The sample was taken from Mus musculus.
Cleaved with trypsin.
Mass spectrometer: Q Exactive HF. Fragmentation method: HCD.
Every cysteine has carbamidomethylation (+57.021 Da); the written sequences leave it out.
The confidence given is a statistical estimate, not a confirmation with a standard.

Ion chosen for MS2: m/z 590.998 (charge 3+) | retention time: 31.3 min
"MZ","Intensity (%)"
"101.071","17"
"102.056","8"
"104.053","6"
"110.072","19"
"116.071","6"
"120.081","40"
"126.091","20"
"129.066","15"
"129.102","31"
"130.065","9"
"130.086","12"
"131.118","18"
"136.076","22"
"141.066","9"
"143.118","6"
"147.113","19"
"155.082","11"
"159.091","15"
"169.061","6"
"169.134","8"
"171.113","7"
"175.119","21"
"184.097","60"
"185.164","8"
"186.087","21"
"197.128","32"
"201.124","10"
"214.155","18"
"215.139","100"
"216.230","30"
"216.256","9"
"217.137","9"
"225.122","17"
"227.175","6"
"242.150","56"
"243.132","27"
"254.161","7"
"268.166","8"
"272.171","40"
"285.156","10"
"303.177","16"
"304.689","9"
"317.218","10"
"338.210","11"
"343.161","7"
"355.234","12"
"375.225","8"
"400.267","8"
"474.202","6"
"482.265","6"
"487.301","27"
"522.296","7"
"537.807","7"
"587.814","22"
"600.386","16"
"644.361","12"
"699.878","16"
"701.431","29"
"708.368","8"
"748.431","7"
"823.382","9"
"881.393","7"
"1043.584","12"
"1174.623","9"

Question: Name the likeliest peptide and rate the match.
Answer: EILQIMNK[Succinyl]TISKPR
Estimated confidence: near certain

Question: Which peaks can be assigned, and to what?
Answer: {"101.07": "immonium Q", "102.06": "a1", "104.05": "immonium M", "175.12": "y1", "215.14": "a2", "225.12": "b2-H2O", "243.13": "b2", "254.16": "y2-H2O", "272.17": "y2", "338.21": "b3-H2O", "355.23": "internal ILQ", "400.27": "y3", "474.20": "internal MNK[Succinyl]", "487.30": "y4", "522.30": "y8(2+)", "587.81": "y9(2+)", "600.39": "y5", "644.36": "y10(2+)", "699.88": "y11-NH3(2+)", "701.43": "y6", "1043.58": "y8", "1174.62": "y9"}

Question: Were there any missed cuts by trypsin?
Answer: No missed sites.

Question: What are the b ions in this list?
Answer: b2.

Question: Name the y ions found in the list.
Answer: y1, y2, y3, y4, y5, y6, y8, y9 and y10.

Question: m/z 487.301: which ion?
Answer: m/z 487.301 is due to y4, that is, the last 4 residues (SKPR), charge 1+.